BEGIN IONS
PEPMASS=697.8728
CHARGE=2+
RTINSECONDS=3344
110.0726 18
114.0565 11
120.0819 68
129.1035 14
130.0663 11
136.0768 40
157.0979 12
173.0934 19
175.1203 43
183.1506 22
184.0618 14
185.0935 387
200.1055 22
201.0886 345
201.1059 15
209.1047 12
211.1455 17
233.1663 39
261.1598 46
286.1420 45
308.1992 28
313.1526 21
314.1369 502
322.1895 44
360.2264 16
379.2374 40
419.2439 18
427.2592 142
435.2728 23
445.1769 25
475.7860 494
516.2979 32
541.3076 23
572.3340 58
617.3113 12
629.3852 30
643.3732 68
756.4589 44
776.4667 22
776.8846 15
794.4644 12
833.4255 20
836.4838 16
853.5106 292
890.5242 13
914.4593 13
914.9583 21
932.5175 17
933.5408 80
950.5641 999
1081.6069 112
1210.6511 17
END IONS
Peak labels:
y1+	175.1203
y2+	322.1895
y3+	435.2728
y4+	572.3340
y5+	643.3732
y6+	756.4589
y7+	853.5106
y7++	427.2592
y8+	950.5641
y8++	475.7860
y9+	1081.6069
y9++	541.3076
y7-NH3+	836.4838
y8-NH3+	933.5408
int PL-CO	183.1506
int AQ	200.1055
int AH	209.1047
int PL	211.1455
int IF-CO	233.1663
int IF	261.1598
int PPL	308.1992
int PPLA	379.2374
int PLAH	419.2439
int PPLAH	516.2979
int PPLAHI	629.3852
immonium H	110.0726
immonium F	120.0819
ID: (carb)-AAQMPPLAHIFR
Estimated probability: 0.90
PTMs: carbamylation on the N-terminus
Precursor mass error: +1.6 ppm
Intensity explained: 63%
From protein: Guanine deaminase (GDA, Q9Y2T3)
Taxon: Homo sapiens

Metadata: Organism(s): Homo sapiens. Dissociation method: HCD.